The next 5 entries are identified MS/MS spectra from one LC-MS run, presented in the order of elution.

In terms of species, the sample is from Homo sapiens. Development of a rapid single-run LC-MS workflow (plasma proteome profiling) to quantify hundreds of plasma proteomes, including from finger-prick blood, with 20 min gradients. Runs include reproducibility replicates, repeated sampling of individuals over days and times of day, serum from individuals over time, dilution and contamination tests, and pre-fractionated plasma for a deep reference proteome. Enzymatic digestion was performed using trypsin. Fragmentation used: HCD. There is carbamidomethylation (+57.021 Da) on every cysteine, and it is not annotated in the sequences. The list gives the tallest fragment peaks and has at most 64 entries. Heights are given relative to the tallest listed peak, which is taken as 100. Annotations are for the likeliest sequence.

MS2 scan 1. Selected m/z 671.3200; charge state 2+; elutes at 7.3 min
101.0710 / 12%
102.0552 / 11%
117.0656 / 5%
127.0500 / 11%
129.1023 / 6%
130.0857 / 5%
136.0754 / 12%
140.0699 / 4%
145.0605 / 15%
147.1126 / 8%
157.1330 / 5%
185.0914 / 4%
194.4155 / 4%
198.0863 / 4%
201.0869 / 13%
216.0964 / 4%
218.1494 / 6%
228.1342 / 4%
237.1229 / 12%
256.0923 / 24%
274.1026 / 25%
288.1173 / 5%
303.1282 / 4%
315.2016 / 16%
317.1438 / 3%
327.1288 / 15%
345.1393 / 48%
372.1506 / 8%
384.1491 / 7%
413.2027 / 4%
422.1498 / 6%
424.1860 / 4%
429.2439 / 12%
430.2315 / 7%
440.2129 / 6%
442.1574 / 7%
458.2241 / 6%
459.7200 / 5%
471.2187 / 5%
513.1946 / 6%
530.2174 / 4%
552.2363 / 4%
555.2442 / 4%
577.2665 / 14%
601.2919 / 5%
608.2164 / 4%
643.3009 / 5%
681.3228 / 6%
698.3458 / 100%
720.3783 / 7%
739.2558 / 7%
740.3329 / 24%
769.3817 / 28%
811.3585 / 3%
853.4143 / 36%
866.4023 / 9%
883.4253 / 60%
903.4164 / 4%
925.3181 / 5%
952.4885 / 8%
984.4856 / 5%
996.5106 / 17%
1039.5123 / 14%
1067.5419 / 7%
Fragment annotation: 147.1126 = y1 +K, 218.1494 = y2 +A, 315.2016 = y3 +P, 429.2439 = y4 +N, 601.2919 = y6 +GD, 698.3458 = y7 +P, 769.3817 = y8 +A, 883.4253 = y9 +N, 996.5106 = y10 +I, 1067.5419 = y11 +A, 145.0605 = b2 +GS, 274.1026 = b3 +E, 345.1393 = b4 +A, 458.2241 = b5 +I, 643.3009 = b7 +NA, 129.1023 = y1-18, 130.0857 = y1-17, 681.3228 = y7-17, 866.4023 = y9-17, 127.0500 = b2-18, 256.0923 = b3-18, 327.1288 = b4-18, 440.2129 = b5-18, 555.2442 = b6-17, 117.0656 = a2, 317.1438 = a4, 430.2315 = a5, 201.0869 = int. EA, 228.1342 = int. IN, 288.1173 = int. SEA, 384.1491 = int. PGDN, 552.2363 = int. PGDNPA, 102.0552 = Imm-E
Assignment: GSEAINAPGDNPAK as its M+1 isotope
Assignment confidence: highly likely
Also possible: none close

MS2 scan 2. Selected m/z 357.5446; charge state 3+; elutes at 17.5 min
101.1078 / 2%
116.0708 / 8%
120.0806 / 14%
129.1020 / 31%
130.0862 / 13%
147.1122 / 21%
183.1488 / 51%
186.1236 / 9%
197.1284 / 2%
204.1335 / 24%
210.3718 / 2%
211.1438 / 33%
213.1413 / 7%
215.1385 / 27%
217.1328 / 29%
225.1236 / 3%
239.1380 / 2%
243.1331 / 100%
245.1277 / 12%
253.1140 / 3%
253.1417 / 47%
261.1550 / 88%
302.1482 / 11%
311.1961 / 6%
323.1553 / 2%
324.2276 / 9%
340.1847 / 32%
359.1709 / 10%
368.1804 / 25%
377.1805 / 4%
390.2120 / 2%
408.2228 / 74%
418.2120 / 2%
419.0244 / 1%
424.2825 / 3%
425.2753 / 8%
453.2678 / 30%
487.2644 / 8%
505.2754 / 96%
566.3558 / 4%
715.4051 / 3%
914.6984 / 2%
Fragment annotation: 147.1122 = y1 +K, 204.1335 = y2 +G, 261.1550 = y3 +G, 408.2228 = y4 +F, 505.2754 = y5 +P, 253.1417 = y5^2+, 715.4051 = y7 +PL, 243.1331 = b2 +IE, 453.2678 = b4 +IP, 566.3558 = b5 +L, 129.1020 = y1-18, 130.0862 = y1-17, 186.1236 = y2-18, 390.2120 = y4-18, 225.1236 = b2-18, 215.1385 = a2, 425.2753 = a4, 183.1488 = int. IP-28, 211.1438 = int. IP, 217.1328 = int. PF-28, 245.1277 = int. PF, 302.1482 = int. PFG, 324.2276 = int. IPL, 340.1847 = int. EIP, 359.1709 = int. PFGG, 101.1078 = Imm-K, 120.0806 = Imm-F
Assignment: IEIPLPFGGK
Assignment confidence: almost certain
Also possible: none close

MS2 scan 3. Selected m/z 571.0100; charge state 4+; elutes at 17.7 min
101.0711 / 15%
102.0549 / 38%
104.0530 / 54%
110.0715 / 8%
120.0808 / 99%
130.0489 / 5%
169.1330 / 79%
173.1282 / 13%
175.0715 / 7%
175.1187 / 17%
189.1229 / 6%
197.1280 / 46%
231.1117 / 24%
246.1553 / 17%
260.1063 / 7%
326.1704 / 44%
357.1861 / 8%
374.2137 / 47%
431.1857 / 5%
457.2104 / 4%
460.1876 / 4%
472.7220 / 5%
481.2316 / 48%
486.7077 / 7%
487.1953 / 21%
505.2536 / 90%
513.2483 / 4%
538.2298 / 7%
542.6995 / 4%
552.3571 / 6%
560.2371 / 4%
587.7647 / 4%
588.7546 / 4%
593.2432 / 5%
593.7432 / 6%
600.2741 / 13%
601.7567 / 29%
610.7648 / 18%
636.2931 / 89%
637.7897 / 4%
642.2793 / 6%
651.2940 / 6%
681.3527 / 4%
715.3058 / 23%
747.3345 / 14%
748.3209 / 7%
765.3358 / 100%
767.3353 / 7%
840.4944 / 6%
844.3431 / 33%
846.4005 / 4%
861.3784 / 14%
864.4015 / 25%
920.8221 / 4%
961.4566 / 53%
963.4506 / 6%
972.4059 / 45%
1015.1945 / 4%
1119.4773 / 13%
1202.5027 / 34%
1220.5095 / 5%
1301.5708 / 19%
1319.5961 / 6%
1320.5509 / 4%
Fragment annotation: 175.1187 = y1 +R, 246.1553 = y2 +A, 374.2137 = y3 +Q, 505.2536 = y4 +M, 636.2931 = y5 +M, 765.3358 = y6 +E, 864.4015 = y7 +V, 961.4566 = y8 +P, 481.2316 = y8^2+, 487.1953 = b4, 600.2741 = b5 +L, 715.3058 = b6 +D, 844.3431 = b7 +E, 972.4059 = b8 +Q, 486.7077 = b8^2+, 1119.4773 = b9 +F, 560.2371 = b9^2+, 1220.5095 = b10 +T, 610.7648 = b10^2+, 1319.5961 = b11 +V, 357.1861 = y3-17, 747.3345 = y6-18, 748.3209 = y6-17, 846.4005 = y7-18, 472.7220 = y8-17^2+, 1202.5027 = b10-18, 601.7567 = b10-18^2+, 1301.5708 = b11-18, 651.2940 = b11-18^2+, 175.0715 = a2, 169.1330 = int. VP-28, 197.1280 = int. VP, 260.1063 = int. MQ, 326.1704 = int. PVE, 457.2104 = int. PVEM, 101.0711 = Imm-Q, 102.0549 = Imm-E, 104.0530 = Imm-M, 110.0715 = Imm-H, 120.0808 = Imm-F
Assignment: DSFHLDEQFTVPVEMMQAR as its M+1 isotope
Assignment confidence: highly likely
Also possible: none close

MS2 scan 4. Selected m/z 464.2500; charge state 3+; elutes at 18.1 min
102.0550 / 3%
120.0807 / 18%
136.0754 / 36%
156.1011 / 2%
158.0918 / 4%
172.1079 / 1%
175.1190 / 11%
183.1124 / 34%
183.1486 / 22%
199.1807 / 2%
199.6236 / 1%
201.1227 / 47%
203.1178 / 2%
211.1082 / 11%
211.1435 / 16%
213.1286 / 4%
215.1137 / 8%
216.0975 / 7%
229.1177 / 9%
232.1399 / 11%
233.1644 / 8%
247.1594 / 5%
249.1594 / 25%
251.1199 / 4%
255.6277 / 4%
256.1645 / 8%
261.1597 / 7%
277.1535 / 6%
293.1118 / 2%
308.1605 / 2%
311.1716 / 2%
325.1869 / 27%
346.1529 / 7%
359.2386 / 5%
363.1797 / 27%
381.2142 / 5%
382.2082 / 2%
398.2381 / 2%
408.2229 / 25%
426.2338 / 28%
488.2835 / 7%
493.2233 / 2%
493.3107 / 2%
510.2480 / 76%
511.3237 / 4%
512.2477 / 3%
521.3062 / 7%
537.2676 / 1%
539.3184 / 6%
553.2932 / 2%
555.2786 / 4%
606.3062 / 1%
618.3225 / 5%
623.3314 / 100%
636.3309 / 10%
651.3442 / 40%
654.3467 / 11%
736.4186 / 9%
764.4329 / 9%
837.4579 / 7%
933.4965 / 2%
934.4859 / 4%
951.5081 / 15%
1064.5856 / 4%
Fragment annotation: 175.1190 = y1 +R, 232.1399 = y2 +G, 363.1797 = y3 +M, 510.2480 = y4 +F, 255.6277 = y4^2+, 623.3314 = y5 +I, 736.4186 = y6 +I, 837.4579 = y7 +T, 951.5081 = y8 +N, 1064.5856 = y9 +L, 229.1177 = b2 +EV, 553.2932 = b5 +PLN, 654.3467 = b6 +T, 158.0918 = y1-17, 215.1137 = y2-17, 346.1529 = y3-17, 493.2233 = y4-17, 606.3062 = y5-17, 933.4965 = y8-18, 934.4859 = y8-17, 211.1082 = b2-18, 308.1605 = b3-18, 636.3309 = b6-18, 102.0550 = a1, 201.1227 = a2, 183.1486 = int. PL-28, 211.1435 = int. PL, 216.0975 = int. NT, 233.1644 = int. IF-28, 261.1597 = int. IF, 325.1869 = int. PLN, 426.2338 = int. PLNT, 539.3184 = int. PLNTI, 120.0807 = Imm-F
Assignment: EVPLNTIIFMGR as its M+1 isotope
Assignment confidence: highly likely
Also possible: none close

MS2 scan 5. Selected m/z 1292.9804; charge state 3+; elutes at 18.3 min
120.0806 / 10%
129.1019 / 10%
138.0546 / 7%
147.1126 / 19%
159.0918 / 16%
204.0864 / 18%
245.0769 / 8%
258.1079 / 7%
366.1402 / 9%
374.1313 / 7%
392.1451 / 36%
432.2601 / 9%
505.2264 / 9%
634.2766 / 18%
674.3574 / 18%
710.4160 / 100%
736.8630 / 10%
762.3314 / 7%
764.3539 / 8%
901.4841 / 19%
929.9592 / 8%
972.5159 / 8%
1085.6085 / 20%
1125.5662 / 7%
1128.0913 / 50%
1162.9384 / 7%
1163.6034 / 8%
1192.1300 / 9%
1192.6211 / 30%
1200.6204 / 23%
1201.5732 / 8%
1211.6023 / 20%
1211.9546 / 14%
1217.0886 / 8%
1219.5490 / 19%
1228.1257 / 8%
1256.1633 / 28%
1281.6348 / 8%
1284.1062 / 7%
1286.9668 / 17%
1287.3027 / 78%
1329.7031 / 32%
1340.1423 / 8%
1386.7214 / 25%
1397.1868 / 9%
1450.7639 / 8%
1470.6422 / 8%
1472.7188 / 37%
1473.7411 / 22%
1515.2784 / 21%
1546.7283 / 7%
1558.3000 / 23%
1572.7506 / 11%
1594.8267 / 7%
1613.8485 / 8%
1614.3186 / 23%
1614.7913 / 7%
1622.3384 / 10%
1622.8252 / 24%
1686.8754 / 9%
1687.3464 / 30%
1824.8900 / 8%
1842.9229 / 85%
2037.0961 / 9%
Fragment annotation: 147.1126 = y1 +K, 432.2601 = y3 +WV, 674.3574 = y5 +NQ, 901.4841 = y7 +NI, 972.5159 = y8 +A, 1085.6085 = y9 +L, 1200.6204 = y10 +D, 1572.7506 = y13 +QED, 929.9592 = y16^2+ +TGK, 1128.0913 = y20^2+, 1192.1300 = y21^2+ +K, 1256.1633 = y23^2+ +GA, 1329.7031 = y24^2+ +F, 1558.3000 = y28^2+, 1622.3384 = y29^2+ +Q, 1686.8754 = y30^2+ +E, 245.0769 = b2 +ED, 392.1451 = b3 +F, 505.2264 = b4 +L, 634.2766 = b5 +E, 762.3314 = b6 +Q, 1219.5490 = b10, 1281.6348 = b23^2+, 129.1019 = y1-18, 1613.8485 = y29-17^2+, 374.1313 = b3-18, 1286.9668 = parent-18^3+, 1287.3027 = parent-17^3+, 258.1079 = int. EQ, 120.0806 = Imm-F, 159.0918 = Imm-W
Assignment: EDFLEQSEQLFGAKPVSLTGKQEDDLANINQWVK
Assignment confidence: almost certain
Also possible: none close